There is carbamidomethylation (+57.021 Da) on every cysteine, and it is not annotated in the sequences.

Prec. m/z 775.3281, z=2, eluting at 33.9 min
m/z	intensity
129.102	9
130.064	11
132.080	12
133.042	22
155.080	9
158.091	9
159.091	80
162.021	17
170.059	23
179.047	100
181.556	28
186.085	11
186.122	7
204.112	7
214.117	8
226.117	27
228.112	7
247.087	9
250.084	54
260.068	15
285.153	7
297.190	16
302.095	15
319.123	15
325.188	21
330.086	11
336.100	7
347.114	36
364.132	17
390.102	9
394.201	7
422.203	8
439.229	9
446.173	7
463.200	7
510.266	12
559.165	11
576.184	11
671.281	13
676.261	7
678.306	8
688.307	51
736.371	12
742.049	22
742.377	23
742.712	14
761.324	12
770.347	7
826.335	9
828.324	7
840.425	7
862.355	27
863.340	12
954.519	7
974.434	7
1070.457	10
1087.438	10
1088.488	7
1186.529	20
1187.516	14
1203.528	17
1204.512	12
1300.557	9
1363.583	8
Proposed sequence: WCNDGKTPGAVNAC, probability 99%
Formula: C63H96N20O22S2 | Theoretical neutral mass: 1548.6449 Da | Matched intensity: 61% | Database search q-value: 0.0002 | Protein: Lysozyme C (LYZ, P61626) | Residues: 82-95 | Neutral mass: 1548.642 Da | Residues the ladder does not order: N3-D4, G5-T7, P8-A10
Fragment annotation: 179.047 y(1)+ | 250.084 y(2)+ | 364.132 y(3)+ | 463.200 y(4)+ | 688.307 y(7)+ | 1203.528 y(12)+ | 1363.583 y(13)+ | 347.114 b(2)+ | 576.184 b(4)+ | 862.355 b(7)+ | 1186.529 b(11)+ | 1300.557 b(12)+ | 446.173 y(4)-NH3+ | 671.281 y(7)-NH3+ | 559.165 b(4)-NH3+ | 1070.457 b(10)-NH3+ | 319.123 a(2)+ | 155.080 internal-PG | 158.091 internal-NA-CO | 186.085 internal-NA | 186.122 internal-GK | 214.117 internal-VN | 226.117 internal-PGA | 285.153 internal-AVN | 325.188 internal-PGAV | 439.229 internal-PGAVN | 510.266 internal-PGAVNA | 133.042 immonium C(cam) | 159.091 immonium W

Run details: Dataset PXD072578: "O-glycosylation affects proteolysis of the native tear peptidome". Sample organism: Homo sapiens. Recorded for this sample: material: tear fluid; extract: endogenous peptides (10 kDa filtrate). Enzyme field: none; sample not digested. Tandem mass spectra were obtained on Orbitrap Eclipse by means of HCD fragmentation.